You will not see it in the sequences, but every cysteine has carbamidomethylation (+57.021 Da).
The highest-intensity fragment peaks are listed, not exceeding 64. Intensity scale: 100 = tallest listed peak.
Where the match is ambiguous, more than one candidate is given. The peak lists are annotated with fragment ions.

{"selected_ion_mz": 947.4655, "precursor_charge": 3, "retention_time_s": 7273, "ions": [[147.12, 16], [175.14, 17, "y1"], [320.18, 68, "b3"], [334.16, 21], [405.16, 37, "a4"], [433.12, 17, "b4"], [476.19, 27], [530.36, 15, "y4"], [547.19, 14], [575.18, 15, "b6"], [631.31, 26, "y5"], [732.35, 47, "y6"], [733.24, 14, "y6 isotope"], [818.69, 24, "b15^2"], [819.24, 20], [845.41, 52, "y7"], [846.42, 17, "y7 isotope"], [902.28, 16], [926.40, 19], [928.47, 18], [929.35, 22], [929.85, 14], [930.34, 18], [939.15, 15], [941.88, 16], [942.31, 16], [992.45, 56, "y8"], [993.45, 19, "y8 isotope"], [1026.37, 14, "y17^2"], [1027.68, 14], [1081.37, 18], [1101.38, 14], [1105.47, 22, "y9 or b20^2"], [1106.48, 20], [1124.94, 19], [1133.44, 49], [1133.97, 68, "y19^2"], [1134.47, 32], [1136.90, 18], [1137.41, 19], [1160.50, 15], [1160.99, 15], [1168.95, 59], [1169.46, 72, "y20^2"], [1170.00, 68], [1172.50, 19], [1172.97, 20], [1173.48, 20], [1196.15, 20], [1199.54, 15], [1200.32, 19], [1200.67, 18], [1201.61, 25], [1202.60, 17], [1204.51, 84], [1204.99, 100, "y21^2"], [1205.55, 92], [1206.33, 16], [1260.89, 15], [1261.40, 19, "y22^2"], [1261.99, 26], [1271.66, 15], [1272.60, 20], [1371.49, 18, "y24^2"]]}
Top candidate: VGYLAASQCFHEGTDVIM(+15.99)LTTNQIR, probability 99%
Modifications: oxidation on M18; Molecular formula: C122H194N34O40S2; Monoisotopic mass: 2839.3633 Da; Matched intensity: 41%; Cleavages seen: 13 of 24; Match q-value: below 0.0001; Species: Mus musculus; Order not shown by the fragments: G2-Y3, S7-Q8, C9-D15, V16-I17, N22-I24

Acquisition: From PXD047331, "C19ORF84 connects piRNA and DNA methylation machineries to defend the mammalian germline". Organism of origin: Mus musculus. Digestion enzyme: trypsin. Fragment spectra were generated by HCD and measured on Orbitrap Fusion Lumos. Fragments were measured at unit resolution, so match them within 0.5 m/z.